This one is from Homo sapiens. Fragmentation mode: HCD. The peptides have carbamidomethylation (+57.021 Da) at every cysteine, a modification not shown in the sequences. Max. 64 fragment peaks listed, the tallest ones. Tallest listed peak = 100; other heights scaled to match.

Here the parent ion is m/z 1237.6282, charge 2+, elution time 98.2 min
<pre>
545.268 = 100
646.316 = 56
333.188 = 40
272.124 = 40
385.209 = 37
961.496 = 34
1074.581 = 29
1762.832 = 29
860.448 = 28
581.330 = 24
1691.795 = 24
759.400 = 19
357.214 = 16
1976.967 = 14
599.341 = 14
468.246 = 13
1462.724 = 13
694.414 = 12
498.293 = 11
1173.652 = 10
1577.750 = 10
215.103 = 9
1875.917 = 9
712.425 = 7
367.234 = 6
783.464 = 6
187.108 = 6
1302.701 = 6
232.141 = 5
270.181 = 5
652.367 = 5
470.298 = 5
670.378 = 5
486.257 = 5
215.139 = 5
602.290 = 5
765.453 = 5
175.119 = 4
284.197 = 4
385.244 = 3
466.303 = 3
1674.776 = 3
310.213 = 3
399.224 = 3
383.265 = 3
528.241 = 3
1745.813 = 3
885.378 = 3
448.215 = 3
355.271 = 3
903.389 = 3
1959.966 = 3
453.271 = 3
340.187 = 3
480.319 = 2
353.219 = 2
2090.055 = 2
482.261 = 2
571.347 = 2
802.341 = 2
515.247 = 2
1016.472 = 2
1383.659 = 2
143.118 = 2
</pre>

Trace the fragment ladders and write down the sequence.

The precursor has m/z 1237.6282 and charge 2+, which gives a neutral mass of 2473.242 Da.

y ladder, starting at 19.018 for water plus a proton, read from the C-terminus:
y1 175.119: +156.101 = R
y2 232.141: +57.022 = G
y3 333.188: +101.047 = T
y4 448.215: +115.027 = D
y5 545.268: +97.053 = P
y6 646.316: +101.048 = T
y7 759.400: +113.084 = L/I
y8 860.448: +101.048 = T
y9 961.496: +101.048 = T
y10 1074.581: +113.085 = L/I
y11 1173.652: +99.071 = V
y12 1302.701: +129.049 = E
y13 1462.724: +160.023 = C(+57.02)
y14 1577.750: +115.026 = D
y15 1691.795: +114.045 = N
y16 1762.832: +71.037 = A
y17 1875.917: +113.085 = L/I
y18 1976.967: +101.050 = T
y19 2090.055: +113.088 = L/I
Last y ion to whole peptide (MH+): 384.19 = an unresolved gap

b ions read from the N-terminal end; the starting point is a proton (1.007):
b2 215.103: +214.096 = a gap, perhaps D + V
b3 272.124: +57.021 = G
b4 385.209: +113.085 = L/I
b5 498.293: +113.084 = L/I
b6 599.341: +101.048 = T
b7 712.425: +113.084 = L/I
b8 783.464: +71.039 = A

What the steps support is [214.096]GLLTLANDCEVLTTLTPDTGR; they leave the rest open. Leu and Ile weigh the same, so both are written L.

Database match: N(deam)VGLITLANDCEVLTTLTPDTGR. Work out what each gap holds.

214.096: N(deam)V, 214.095 by calculation
Peptide mass: 2473.237 Da (calculated).

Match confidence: 0.99
Ion assignments: y(1) at 175.119 | a(2) at 187.108 | b(2) at 215.103 | IT internal at 215.139 | y(2) at 232.141 | VGL internal at 270.181 | b(3) at 272.124 | GLI internal at 284.197 | y(3) at 333.188 | a(4) at 357.214 | VGLI internal at 383.265 | b(4) at 385.209 | GLIT internal at 385.244 | y(4) at 448.215 | a(5) at 470.298 | b(5) at 498.293 | y(5)-NH3 at 528.241 | y(5) at 545.268 | a(6) at 571.347 | b(6)-H2O at 581.330 | b(6) at 599.341 | y(6) at 646.316 | b(7)-H2O at 694.414 | b(7) at 712.425 | y(7) at 759.400 | b(8)-H2O at 765.453 | b(8) at 783.464 | y(8) at 860.448 | y(9) at 961.496 | y(10) at 1074.581 | y(11) at 1173.652 | y(12) at 1302.701 | b(13)-NH3 at 1383.659 | y(13) at 1462.724 | y(14) at 1577.750 | y(15)-NH3 at 1674.776 | y(15) at 1691.795 | y(16)-NH3 at 1745.813 | y(16) at 1762.832 | y(17) at 1875.917 | y(18) at 1976.967 | y(19) at 2090.055